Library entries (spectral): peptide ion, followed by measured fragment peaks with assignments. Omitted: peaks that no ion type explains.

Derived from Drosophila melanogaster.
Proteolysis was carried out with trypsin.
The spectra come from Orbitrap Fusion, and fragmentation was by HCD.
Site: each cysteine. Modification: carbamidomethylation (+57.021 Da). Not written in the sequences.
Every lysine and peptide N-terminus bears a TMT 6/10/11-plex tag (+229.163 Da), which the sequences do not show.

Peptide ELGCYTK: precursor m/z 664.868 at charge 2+
136.0755	14 imm. Y
230.1693	100 cleaved tag
331.2175	35 a1
359.2113	59 b1
376.2755	36 y1
444.3014	16 a2
472.2964	16 b2
477.3235	29 y2
529.3187	16 b3
640.3856	18 y3
661.3535	33 a4
689.3497	18 b4
800.4132	16 y4
852.4120	21 b5
857.4380	41 y5
953.4616	9 b6
970.5189	22 y6
Conf.: 0.99

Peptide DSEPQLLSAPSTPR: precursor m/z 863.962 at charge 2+
112.0871	25 imm. R-NH3
175.1189	59 y1
230.1698	67 cleaved tag
255.1444	40 y2-NH3
272.1714	34 y2
339.2032	27 int PQL
345.1972	37 b1
432.2284	19 b2
533.2772	33 a3
561.2722	100 b3
786.3826	59 b5
854.9517	19 prec-H2O^2
899.4656	24 b6
1012.5503	38 b7
1081.5717	33 b8-H2O
1166.6515	62 y11
1295.7029	23 y12
1382.7277	49 y13
Conf.: 0.99

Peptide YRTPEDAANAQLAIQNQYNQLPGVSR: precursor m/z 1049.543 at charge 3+
136.0756	9 imm. Y
175.1187	19 y1
230.1701	14 cleaved tag
242.1494	11 int QL
243.1084	25 int QN
262.1502	15 y2
406.1716	9 int NQY
496.2544	49 b6^2
498.2667	24 y5-NH3
515.2927	87 y5
531.7740	9 b7^2
567.2932	9 b8^2
624.3135	53 b9^2
628.3774	21 y6
650.3804	9 b3
659.8318	44 b10^2
723.8609	100 b11^2
756.4355	16 y7
780.4032	28 b12^2
780.9032	45 b12^2 13C
815.9227	30 b13^2
870.4794	25 y8
991.5021	29 b6
1033.5430	29 y9
1144.5675	11 y10-NH3
1275.6399	27 y11
1290.6622	21 a10
1318.6566	9 b10
1319.6573	14 b10 13C
1386.6765	19 y12-NH3
1403.6946	26 y12
1404.7007	26 y12 13C
1516.7781	12 y13
1517.7864	15 y13 13C
1587.8186	18 y14
Conf.: 0.99

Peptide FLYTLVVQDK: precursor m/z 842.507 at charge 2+
120.0808	18 imm. F
136.0753	12 imm. Y
187.1439	4 int TL-CO
197.1283	3 int TL-H2O
215.1389	3 int TL
230.1696	100 cleaved tag
349.2429	22 a1
360.1912	6 int LYT-H2O
376.2749	57 y1
377.2379	55 b1
378.2016	6 int LYT
462.3276	14 a2
490.3222	45 b2
491.3019	16 y2
602.3337	3 y3-NH3
619.3599	28 y3
625.3923	8 a3
653.3856	28 b3
718.4279	33 y4
726.4388	6 a4
736.4236	6 b4-H2O
754.4326	38 b4
817.4975	23 y5
839.5238	6 a5
849.5074	14 b5-H2O
867.5166	38 b5
930.5825	9 y6
938.5915	6 a6
966.5858	30 b6
1031.6274	18 y7
1065.6509	12 b7
1193.7112	5 b8
1194.6904	15 y8
1307.7716	7 y9
1308.7347	5 b9
Conf.: 0.99

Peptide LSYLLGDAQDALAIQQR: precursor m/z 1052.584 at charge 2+
136.0755	10 imm. Y
158.0923	17 y1-NH3
175.1186	43 y1
230.1694	100 cleaved tag
303.1779	9 y2
315.2594	30 a1
343.2534	46 b1
402.2919	10 a2
430.2850	56 b2
544.3202	10 y4
565.3544	21 a3
575.3383	17 b3-H2O
593.3505	42 b3
678.4388	18 a4
706.4326	50 b4
799.4774	84 y7
819.5176	29 b5
914.4997	11 y8
991.5658	26 b7
1062.6062	8 b8
1113.5983	54 y10
1285.6467	21 y12
1286.6488	32 y12 13C
1305.6802	13 b10
1398.7350	19 y13
1399.7349	31 y13 13C
Conf.: 0.99